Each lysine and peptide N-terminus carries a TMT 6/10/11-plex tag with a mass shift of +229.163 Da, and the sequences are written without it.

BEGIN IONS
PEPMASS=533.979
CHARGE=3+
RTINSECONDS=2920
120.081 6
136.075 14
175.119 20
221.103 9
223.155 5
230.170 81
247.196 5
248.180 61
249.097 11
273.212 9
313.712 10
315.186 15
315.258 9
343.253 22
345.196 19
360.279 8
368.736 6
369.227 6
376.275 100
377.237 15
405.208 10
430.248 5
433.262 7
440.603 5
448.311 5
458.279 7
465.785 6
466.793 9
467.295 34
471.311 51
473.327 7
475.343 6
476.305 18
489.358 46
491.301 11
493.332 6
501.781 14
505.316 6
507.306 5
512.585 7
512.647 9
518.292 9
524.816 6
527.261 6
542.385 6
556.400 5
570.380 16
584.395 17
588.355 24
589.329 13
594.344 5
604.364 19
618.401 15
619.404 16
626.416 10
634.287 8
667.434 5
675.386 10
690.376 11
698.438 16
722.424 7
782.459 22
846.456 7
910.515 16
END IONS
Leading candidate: IQLM(+15.99)DQHIK
Chance of being right: 0.99
Monoisotopic mass: 1598.9220 Da
Share of listed intensity explained: 43%
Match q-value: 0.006
Source protein: Bruchpilot, isoform N (brp, A0ACD4DAP6)
Species: Drosophila melanogaster
Order not fixed by the main ion series: M4-D5
Peak identities:
- 230.170: intact tag
- 313.712: y3^2
- 315.258: a1
- 343.253: b1
- 369.227: y4-17^2
- 376.275: y1
- 471.311: b2
- 489.358: y2
- 512.647: precursor-64^3
- 556.400: a3
- 584.395: b3
- 626.416: y3
- 667.434: b4-64
- 782.459: b5-64
- 846.456: b5
- 910.515: b6-64

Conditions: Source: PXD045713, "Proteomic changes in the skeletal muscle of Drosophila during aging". The biological material was derived from Drosophila melanogaster. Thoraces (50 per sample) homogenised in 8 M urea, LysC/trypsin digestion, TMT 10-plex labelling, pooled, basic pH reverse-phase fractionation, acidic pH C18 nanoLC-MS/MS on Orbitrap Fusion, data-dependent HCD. Conditions of this sample: run type: fraction series; strain: w1118; material: thorax (skeletal muscle), male; mixed conditions: age 1 week and 8 weeks; fraction: 3. Proteolytic enzyme: trypsin. Mass spectrometer Orbitrap Fusion, fragmentation HCD.